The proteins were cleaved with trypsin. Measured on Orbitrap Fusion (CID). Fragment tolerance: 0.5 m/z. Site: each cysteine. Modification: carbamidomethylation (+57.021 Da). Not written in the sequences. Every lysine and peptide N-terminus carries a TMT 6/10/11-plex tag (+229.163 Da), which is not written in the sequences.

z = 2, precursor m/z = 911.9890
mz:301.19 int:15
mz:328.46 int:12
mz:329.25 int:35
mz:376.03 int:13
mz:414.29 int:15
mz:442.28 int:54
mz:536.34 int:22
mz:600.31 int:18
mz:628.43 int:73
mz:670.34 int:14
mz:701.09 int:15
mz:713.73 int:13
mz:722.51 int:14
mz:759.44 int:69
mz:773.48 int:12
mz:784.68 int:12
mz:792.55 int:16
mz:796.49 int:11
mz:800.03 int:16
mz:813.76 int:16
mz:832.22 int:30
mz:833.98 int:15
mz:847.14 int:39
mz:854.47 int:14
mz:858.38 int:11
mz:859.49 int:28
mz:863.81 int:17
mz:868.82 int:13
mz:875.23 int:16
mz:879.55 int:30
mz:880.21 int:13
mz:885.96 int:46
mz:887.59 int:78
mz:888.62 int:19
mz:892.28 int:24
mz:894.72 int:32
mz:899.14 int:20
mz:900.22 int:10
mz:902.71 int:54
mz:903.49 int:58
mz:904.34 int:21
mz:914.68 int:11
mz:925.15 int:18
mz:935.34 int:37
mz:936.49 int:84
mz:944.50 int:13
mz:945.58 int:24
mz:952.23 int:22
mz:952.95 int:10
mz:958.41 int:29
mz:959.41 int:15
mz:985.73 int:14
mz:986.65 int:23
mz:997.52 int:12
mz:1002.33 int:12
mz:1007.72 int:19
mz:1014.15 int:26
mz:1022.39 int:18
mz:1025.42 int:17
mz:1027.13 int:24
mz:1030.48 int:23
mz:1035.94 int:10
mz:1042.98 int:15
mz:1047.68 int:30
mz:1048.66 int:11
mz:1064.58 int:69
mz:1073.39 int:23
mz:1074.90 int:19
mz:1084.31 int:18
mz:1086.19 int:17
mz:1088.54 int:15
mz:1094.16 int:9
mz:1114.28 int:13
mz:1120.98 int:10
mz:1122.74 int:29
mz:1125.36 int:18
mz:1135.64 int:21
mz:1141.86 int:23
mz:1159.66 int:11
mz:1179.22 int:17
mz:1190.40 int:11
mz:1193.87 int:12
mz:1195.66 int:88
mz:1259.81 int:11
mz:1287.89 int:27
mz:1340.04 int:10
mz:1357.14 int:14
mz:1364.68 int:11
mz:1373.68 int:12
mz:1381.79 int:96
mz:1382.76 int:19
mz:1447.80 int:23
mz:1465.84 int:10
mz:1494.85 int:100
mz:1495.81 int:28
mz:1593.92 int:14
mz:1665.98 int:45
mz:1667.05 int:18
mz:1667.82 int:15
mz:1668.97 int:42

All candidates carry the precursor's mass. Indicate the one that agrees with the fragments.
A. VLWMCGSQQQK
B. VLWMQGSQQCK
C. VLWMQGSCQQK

The answer is B.

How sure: confident
Peak identities: 301.19 (a_1) | 329.25 (b_1) | 414.29 (a_2) | 442.28 (b_2) | 536.34 (y_2) | 628.43 (b_3) | 759.44 (b_4) | 792.55 (y_4) | 879.55 (y_5) | 887.59 (b_5) | 888.62 (b_5+i) | 902.71 (prec-H2O^2) | 936.49 (y_6) | 944.50 (b_6) | 1064.58 (y_7) | 1159.66 (b_8) | 1195.66 (y_8) | 1364.68 (y_9-NH3) | 1381.79 (y_9) | 1382.76 (y_9+i) | 1447.80 (b_10) | 1494.85 (y_10) | 1495.81 (y_10+i)